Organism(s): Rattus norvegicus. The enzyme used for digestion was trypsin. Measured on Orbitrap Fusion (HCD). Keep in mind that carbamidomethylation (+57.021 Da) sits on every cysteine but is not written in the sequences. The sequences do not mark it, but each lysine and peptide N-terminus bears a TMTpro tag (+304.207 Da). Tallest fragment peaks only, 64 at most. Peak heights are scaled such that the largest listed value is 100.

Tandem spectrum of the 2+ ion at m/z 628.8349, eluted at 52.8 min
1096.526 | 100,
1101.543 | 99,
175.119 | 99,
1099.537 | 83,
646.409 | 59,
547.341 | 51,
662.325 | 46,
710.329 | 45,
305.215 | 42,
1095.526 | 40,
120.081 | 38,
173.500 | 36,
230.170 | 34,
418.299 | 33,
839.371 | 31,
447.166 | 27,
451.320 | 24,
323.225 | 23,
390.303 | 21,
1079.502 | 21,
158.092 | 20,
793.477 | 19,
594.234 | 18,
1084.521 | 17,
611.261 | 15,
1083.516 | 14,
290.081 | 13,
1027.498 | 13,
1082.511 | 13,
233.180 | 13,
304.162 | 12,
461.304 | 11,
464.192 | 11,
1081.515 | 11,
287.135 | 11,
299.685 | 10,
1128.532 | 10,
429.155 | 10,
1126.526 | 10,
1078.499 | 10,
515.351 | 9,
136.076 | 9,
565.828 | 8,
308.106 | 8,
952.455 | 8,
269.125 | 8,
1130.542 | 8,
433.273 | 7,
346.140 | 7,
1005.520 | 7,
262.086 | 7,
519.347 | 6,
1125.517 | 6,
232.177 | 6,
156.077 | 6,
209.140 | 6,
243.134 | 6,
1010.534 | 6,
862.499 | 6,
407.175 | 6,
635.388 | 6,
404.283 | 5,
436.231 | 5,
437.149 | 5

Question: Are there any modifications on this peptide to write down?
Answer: No modifications to list.

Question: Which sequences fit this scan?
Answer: IEVFCER
P(correct): 99%
Next best: none

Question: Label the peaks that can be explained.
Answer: 120.081 is imm F, 158.092 is y1-NH3+, 175.119 is y1+, 287.135 is y2-NH3+, 304.162 is y2+, 305.215 is intact tag, 390.303 is a1+, 407.175 is internal VFC, 418.299 is b1+, 437.149 is internal FCE, 447.166 is y3-NH3+, 464.192 is y3+, 519.347 is a2+, 547.341 is b2+, 594.234 is y4-NH3+, 611.261 is y4+, 646.409 is b3+, 710.329 is y5+, 793.477 is b4+, 839.371 is y6+

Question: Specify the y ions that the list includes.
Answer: y1, y2, y3, y4, y5 and y6.

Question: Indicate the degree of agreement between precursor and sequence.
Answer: With a calculated m/z of 628.8351, the error comes to -0.2 ppm.

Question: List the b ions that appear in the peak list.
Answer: b1, b2, b3 and b4.

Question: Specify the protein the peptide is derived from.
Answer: Peptidyl-prolyl cis-trans isomerase-like 3 (Ppil3, Q812D3), residues 14 to 20.